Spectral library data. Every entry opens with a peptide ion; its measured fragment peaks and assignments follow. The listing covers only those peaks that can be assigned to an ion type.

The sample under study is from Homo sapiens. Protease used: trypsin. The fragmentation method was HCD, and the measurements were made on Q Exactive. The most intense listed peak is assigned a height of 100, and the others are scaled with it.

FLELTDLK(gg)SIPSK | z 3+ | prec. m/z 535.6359
120.081=100% "F immonium"
129.103=25% "y1-H2O"
130.087=14% "y1-NH3"
147.113=20% "y1"
173.129=9% "internal-SI-CO"
187.144=4% "internal-LT-CO"
197.129=8% "internal-LT-H2O"
201.124=15% "internal-SI"
215.139=22% "internal-LT"
217.082=4% "internal-TD"
233.165=57% "a2"
234.145=11% "y2"
243.134=13% "internal-LE"
261.160=15% "b2"
313.188=5% "y3-H2O"
331.198=66% "y3"
390.202=5% "b3"
443.262=6% "internal-LK(gg)S"
444.281=5% "y4"
531.315=10% "y5"
773.455=8% "y6"
Match probability: 99%